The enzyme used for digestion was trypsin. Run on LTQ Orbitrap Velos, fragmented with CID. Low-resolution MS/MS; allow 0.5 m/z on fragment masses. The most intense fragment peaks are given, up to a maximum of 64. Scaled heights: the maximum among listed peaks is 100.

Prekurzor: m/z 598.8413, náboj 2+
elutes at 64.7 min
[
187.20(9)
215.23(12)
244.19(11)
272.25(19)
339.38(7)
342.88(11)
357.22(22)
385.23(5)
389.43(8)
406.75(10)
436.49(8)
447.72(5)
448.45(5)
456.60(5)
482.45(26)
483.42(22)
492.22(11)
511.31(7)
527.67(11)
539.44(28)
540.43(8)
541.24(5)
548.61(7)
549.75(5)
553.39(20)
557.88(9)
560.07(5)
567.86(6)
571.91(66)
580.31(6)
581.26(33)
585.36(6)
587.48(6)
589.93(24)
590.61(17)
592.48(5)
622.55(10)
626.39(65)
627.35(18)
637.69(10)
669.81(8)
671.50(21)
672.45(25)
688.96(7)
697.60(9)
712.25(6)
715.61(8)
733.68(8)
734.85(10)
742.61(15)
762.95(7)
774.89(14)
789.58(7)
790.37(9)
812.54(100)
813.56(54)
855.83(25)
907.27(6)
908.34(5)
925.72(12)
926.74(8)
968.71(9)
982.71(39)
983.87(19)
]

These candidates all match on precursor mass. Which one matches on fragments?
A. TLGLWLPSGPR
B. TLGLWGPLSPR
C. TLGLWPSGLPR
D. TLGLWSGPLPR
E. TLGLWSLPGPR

Answer: D

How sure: firm, 99%
Interpreted peaks: 482.45 [y4], 539.44 [y5], 626.39 [y6], 812.54 [y7], 406.75 [y7^2], 925.72 [y8], 982.71 [y9], 548.61 [y10^2], 215.23 [b2], 715.61 [b7], 553.39 [b5-H2O], 187.20 [a2], 244.19 [a3], 272.25 [y2 or b3], 589.93 [parent-H2O^2], 540.43 [y5 isotope], 627.35 [y6 isotope], 813.56 [y7 isotope], 926.74 [y8 isotope], 983.87 [y9 isotope]